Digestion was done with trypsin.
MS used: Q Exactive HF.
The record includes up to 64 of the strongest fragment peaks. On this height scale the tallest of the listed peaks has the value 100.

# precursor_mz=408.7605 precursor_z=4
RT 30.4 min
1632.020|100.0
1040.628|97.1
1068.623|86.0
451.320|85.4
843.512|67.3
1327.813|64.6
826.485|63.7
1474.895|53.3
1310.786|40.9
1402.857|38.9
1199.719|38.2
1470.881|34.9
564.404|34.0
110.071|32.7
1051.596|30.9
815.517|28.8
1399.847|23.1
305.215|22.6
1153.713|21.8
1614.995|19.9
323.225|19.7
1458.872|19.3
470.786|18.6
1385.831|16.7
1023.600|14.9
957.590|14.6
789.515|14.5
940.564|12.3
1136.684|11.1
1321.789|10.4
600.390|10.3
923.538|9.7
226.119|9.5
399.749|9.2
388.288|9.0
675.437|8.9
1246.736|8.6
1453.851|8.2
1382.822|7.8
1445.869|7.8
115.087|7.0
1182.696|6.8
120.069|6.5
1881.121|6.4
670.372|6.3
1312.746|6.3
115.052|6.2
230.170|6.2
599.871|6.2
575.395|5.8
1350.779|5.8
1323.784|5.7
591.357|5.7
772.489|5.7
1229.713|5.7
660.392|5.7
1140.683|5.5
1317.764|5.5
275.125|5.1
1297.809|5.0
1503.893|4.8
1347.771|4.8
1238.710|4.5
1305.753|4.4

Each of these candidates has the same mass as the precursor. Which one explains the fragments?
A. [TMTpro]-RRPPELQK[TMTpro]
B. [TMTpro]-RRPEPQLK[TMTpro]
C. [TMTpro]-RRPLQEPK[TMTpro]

Candidate B: [TMTpro]-RRPEPQLK[TMTpro]. Looking at matched b and y ions, we get 4 for A, 8 for B and 2 for C.

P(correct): 0.99
Fragment matches: {"305.215": "cleaved tag", "451.320": "y1+", "470.786": "b5++", "564.404": "y2+", "591.357": "b7++", "600.390": "b2-NH3+", "675.437": "y3-NH3+", "772.489": "y4-NH3+", "789.515": "y4+", "815.517": "a4+", "826.485": "b4-NH3+", "843.512": "b4+", "923.538": "b5-NH3+", "940.564": "b5+", "1040.628": "a6+", "1051.596": "b6-NH3+", "1068.623": "b6+", "1632.020": "p+"}